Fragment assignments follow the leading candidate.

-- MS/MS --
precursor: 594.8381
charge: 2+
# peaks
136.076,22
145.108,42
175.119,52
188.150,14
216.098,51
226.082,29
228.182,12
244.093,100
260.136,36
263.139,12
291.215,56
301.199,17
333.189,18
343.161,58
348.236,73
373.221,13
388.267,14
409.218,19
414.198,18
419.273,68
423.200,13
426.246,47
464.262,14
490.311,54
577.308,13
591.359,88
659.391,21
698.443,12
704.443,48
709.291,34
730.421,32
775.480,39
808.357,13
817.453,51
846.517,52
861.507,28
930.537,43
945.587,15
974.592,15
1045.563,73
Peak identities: y(1) +K[+144.1021] = 291.215, y(2) +G = 348.236, y(3) +A = 419.273, y(4) +A = 490.311, y(5) +T = 591.359, y(6) +L = 704.443, y(7) +A = 775.480, y(8) +A = 846.517, y(9) +V = 945.587, b(2) +NE = 244.093, b(3) +V = 343.161, b(4) +A = 414.198, b(2)-H2O = 226.082, a(2) = 216.098, tag ion = 145.108
Candidate peptides:
1. NEVAALTAAGK[+144.1021] (very high)
PTMs: an iTRAQ 4-plex tag on K11 | Theoretical neutral mass: 1187.6632 Da | Cleavages seen: 9 of 10 | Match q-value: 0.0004 | Source protein: ATP synthase F(1) complex subunit gamma, mitochondrial (Atp5f1c, Q91VR2) | Observed mass: 1187.662 Da | Stretches of unproven order: N1-E2

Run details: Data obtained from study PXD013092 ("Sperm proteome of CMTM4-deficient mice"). Organism(s): Mus musculus. Sample details: material: sperm; itraq mix: Cmtm4 knockout and wild type. Proteolysis: trypsin. Instrument = Q Exactive.